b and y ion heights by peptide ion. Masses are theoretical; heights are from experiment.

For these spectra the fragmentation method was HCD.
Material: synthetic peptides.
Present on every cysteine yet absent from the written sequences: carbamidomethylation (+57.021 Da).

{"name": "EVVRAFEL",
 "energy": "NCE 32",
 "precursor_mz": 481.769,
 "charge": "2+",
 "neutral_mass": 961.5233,
 "m_z": [132.10,229.12,484.29,555.32,635.35,702.39,734.42,831.44],
 "intensity": [100,21,12,11,24,30,100,49],
 "label": ["y1","b2","b4","b5","y5","b6","y6","b7"]}

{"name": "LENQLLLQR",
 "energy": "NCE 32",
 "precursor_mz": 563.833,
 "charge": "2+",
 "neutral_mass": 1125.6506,
 "m_z": [175.12,243.13,303.18,357.18,385.75,416.26,442.77,485.24,529.35,598.32,642.43,711.40,770.49,884.53,1013.57],
 "intensity": [26,59,32,12,1,71,4,15,100,8,80,2,29,92,19],
 "label": ["y1","b2","y2","b3","y6++","y3","y7++","b4","y4","b5","y5","b6","y6","y7","y8"]}

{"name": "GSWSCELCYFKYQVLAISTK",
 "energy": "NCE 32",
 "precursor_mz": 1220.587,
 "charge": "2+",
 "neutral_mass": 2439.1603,
 "m_z": [145.06,147.11,248.16,331.14,335.19,418.17,448.28,519.31,632.40,707.25,731.47,820.33,859.52,1022.59,1150.68,1297.75,1460.81,1620.85],
 "intensity": [4,20,26,8,100,14,45,64,41,10,14,8,16,21,18,15,10,17],
 "label": ["b2","y1","y2","b3","y3","b4","y4","y5","y6","b6","y7","b7","y8","y9","y10","y11","y12","y13"]}

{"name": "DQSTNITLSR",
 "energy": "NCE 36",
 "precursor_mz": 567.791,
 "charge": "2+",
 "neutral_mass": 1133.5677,
 "m_z": [175.12,244.09,262.15,331.12,375.24,476.28,589.37,703.41,804.46,891.49],
 "intensity": [14,43,15,5,15,58,25,36,36,100],
 "label": ["y1","b2","y2","b3","y3","y4","y5","y6","y7","y8"]}

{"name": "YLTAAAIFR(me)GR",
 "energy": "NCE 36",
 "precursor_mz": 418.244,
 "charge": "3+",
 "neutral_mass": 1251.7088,
 "m_z": [175.12,232.14,275.17,277.15,331.71,367.23,402.26,402.75,438.26,488.79,545.33,549.33,662.41,733.45,804.48,875.52],
 "intensity": [11,11,1,9,6,12,1,33,38,100,20,5,5,8,9,3],
 "label": ["y1","y2","y4++","b2","y5++","y6++","y3","y7++","y8++","y9++","y10++","y4","y5","y6","y7","y8"]}

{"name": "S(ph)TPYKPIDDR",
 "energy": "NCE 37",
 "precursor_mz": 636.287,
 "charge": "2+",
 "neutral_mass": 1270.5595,
 "m_z": [175.12,290.15,308.16,372.21,405.17,502.26,518.26,615.31,743.40,906.47,1003.52],
 "intensity": [27,58,2,4,4,7,3,100,23,37,8],
 "label": ["y1","y2","y5++","y6++","y3","y8++","y4","y5","y6","y7","y8"]}